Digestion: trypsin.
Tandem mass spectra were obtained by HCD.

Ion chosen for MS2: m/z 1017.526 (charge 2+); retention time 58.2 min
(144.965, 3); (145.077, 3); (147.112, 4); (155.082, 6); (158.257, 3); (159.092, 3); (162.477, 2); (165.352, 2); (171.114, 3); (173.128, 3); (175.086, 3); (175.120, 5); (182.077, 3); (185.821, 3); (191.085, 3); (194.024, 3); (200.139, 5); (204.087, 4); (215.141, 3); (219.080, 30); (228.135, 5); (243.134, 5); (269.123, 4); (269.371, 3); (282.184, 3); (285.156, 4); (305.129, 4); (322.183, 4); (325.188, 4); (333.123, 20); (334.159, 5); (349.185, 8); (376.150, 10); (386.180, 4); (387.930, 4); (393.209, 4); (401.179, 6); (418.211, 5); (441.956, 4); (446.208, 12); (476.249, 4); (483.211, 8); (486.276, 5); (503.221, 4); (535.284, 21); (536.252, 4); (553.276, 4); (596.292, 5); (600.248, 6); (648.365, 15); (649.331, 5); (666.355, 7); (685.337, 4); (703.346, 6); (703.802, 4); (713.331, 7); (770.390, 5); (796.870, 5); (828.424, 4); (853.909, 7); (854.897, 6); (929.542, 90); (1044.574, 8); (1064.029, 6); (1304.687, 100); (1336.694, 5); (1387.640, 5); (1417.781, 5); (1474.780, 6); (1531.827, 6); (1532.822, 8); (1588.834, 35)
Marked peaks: 175.120 y1 +R, 349.185 y3 +SS, 535.284 y5 +SV, 648.365 y6 +I, 929.542 y9 +PAI, 1044.574 y10 +D, 1304.687 y12 +PY, 1417.781 y13 +L, 1474.780 y14 +G, 1531.827 y15 +G, 1588.834 y16 +G, 219.080 b2 +M(ox)A, 333.123 b3 +N, 446.208 b4 +I, 155.082 b2-CH4SO, 269.123 b3-CH4SO, 553.276 b7-CH4SO, 600.248 b7-NH3, 666.355 b8-CH4SO, 713.331 b8-NH3, 191.085 a2, 305.129 a3, 418.211 a4, 171.114 int IG, 200.139 int NI-CO, 228.135 int NI, 282.184 int PAI, 285.156 int NIG, 325.188 int GGLP, 376.150 int PYD, 1532.822 y15 iso1
Peptide: M(ox)ANIGGGLPYDPAIISVSSR (high)
Molecular formula: C88H144N24O29S
Theoretical neutral mass: 2033.0252 Da
Intensity explained: 73%
Backbone bonds with an ion: 13 of 19
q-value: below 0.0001
Order not shown by the fragments: M1-A2, P9-Y10, P12-I14, S16-V17